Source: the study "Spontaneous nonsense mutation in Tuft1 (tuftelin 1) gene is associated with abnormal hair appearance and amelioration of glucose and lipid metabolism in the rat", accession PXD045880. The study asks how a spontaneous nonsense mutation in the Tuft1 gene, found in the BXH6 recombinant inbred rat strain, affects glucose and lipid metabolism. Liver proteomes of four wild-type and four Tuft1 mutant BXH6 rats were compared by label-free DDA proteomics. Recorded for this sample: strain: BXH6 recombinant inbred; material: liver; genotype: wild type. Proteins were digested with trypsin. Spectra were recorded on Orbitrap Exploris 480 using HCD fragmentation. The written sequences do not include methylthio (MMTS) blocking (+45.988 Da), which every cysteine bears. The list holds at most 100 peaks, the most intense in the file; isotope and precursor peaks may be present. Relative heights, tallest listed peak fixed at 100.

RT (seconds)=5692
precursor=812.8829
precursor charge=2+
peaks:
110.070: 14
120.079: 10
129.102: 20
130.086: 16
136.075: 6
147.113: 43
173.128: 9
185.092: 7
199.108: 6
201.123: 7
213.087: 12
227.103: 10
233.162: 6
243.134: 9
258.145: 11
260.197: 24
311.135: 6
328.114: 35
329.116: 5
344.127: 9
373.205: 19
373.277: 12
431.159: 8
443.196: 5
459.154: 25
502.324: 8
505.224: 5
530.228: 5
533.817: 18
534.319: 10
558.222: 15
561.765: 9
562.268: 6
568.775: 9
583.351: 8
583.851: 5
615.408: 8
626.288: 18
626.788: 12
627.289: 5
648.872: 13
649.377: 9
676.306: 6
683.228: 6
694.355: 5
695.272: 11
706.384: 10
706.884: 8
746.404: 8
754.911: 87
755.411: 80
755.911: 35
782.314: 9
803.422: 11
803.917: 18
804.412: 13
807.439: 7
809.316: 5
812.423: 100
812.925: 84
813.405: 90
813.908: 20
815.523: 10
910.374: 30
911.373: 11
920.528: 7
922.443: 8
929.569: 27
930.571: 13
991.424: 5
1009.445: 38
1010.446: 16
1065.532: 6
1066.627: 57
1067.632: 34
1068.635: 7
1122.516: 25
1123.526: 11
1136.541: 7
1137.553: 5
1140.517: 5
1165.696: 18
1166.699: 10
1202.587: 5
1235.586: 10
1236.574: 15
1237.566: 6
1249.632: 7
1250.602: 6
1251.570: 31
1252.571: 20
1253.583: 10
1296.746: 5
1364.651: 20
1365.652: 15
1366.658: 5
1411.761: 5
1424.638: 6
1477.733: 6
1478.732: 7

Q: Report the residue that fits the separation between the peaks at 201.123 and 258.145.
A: The residue matching the gap of 57.022 is glycine (G), residue mass 57.021.

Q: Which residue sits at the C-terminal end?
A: R, that is, arginine.

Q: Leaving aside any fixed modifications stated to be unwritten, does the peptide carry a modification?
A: No modifications to list.

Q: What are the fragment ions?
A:
mz,ion
782.314,y6
910.374,y7 +Q
1009.445,y8 +V
505.224,y8^2
1122.516,y9 +L
561.765,y9^2
1236.574,y10 +N
1424.638,y12 +GM
201.123,b2 +SL
258.145,b3 +G
991.424,y8-18
173.128,a2
562.268,y9^2+i
911.373,y7+i
1010.446,y8+i
1123.526,y9+i

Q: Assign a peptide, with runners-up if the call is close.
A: SLGMNLVQVETECR
Confidence: 0.99
Looks chimeric with: DPDMVHNTVLELIK [z=2] - y1 147.113, b2 213.087, y2 260.197, b3 328.114, y3 373.277, b4 459.154, y4 502.324, b5 558.222, y5 615.408, y7 815.523, y8 929.569, y9 1066.627, y10 1165.696, b11 1251.570, b12 1364.651, y12 1411.761, b13 1477.733